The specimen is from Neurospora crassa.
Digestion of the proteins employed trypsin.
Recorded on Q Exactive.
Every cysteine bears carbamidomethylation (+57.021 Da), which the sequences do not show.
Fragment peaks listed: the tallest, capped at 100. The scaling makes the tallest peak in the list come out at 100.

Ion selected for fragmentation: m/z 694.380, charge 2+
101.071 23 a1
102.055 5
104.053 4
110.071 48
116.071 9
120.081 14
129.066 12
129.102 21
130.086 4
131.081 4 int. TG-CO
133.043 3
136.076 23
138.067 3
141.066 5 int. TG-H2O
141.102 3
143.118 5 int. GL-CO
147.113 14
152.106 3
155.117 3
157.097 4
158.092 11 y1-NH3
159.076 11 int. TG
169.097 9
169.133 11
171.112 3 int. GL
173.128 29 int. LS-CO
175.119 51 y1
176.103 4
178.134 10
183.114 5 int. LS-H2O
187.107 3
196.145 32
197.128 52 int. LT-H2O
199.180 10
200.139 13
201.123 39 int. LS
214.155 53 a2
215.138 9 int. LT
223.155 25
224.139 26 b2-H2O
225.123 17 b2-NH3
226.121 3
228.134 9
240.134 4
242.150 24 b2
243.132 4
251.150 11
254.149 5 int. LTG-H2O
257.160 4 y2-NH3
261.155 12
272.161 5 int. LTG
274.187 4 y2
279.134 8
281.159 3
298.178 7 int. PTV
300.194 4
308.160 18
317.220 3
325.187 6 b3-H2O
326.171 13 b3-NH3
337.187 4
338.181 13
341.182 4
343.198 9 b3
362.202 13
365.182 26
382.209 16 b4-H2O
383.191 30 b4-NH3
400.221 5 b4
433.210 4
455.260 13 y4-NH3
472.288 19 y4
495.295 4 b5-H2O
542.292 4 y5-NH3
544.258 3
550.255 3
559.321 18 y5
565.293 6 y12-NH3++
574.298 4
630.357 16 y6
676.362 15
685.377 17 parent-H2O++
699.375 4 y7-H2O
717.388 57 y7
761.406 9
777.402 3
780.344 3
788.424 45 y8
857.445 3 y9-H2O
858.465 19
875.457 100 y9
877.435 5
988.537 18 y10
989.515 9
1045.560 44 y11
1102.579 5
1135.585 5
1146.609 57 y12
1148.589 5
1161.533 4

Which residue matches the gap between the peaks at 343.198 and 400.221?
The spacing comes out at 57.023. That corresponds to glycine (G), residue mass 57.021.

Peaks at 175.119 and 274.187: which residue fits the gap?
A difference of 99.068 is observed; it matches valine (V), residue mass 99.068.

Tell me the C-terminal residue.
R = arginine.

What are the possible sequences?
QLTGLSASASPTVR
Confidence: 99%